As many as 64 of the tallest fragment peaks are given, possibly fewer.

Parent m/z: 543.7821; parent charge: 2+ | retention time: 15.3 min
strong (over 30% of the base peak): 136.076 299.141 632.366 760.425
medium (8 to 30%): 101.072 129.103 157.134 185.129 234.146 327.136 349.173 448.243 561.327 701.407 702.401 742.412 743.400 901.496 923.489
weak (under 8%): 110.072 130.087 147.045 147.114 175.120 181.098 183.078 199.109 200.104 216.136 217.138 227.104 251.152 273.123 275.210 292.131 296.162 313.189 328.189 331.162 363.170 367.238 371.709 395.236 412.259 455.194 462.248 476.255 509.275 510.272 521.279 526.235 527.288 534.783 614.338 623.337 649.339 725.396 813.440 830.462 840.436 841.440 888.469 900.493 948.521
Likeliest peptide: YYQALVDSK [99%]
Mods: none
Molecular formula: C50H75N11O16
Calculated monoisotopic mass: 1085.5393 Da
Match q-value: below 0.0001
Source protein: Oligoendopeptidase F (DEACI_1068, A0A8S0Y288)
Taxon: Acididesulfobacillus acetoxydans
Observed mass: 1085.550 Da
Residues the ladder does not order: none
Assigned peaks:
Imm-Q	101.072
y1-18	129.103
y1-17	130.087
Imm-Y	136.076
y1	147.114
int AL-28	157.134
int AL	185.129
int QA	200.104
y2-18	216.136
y2	234.146
int YQ	292.131
a2	299.141
int QAL	313.189
b2	327.136
int LVD	328.189
y3-18	331.162
y3	349.173
int YQA	363.170
y7-18^2	371.709
int QALV	412.259
y4	448.243
b3	455.194
y8^2	462.248
int YQAL	476.255
b4	526.235
y5	561.327
y6	632.366
y7-18	742.412
y7-17	743.400
y7	760.425
y8	923.489

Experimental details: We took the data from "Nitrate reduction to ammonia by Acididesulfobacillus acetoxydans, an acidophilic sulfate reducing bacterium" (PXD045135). Sample origin: Acididesulfobacillus acetoxydans. Experimental condition: strain: DSM 29876; material: cells; medium: anoxic basal medium with glycerol and yeast extract; time: mid-exponential phase; treatment: nitrate as electron acceptor (20 mM nitrate). Protease: trypsin. MS instrument: Orbitrap Exploris 480 | fragmentation: HCD.